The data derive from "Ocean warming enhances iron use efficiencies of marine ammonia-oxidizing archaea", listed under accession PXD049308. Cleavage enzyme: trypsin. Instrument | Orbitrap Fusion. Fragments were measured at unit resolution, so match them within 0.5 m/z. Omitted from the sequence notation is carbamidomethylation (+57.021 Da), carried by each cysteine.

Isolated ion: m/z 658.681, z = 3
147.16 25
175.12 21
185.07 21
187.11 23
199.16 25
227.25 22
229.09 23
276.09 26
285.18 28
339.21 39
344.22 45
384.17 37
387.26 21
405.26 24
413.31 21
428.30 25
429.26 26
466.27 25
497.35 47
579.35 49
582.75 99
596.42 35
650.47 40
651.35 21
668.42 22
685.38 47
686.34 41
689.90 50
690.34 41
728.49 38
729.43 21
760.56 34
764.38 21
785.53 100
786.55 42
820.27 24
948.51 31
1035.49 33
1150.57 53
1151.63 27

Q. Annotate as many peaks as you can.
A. 147.16 (y1 +K); 276.09 (y2 +E); 405.26 (y3 +E); 728.49 (y6 +PLI); 948.51 (y8 +YG); 1035.49 (y9 +S); 1150.57 (y10 +D); 689.90 (y12^2 +PM); 285.18 (b3 +LGN); 384.17 (b4 +V); 497.35 (b5 +L); 596.42 (b6 +V); 387.26 (y3-18); 579.35 (b6-17); 785.53 (y7 or b15^2); 729.43 (y6 13C); 1151.63 (y10 13C)

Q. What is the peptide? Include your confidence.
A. LGNVLVPMDSYGPLIEEK
Confidence in the match: 99%

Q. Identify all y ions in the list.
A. y1, y2, y3, y6, y8, y9, y10 and y12.

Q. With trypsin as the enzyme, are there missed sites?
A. Missed cleavages: none.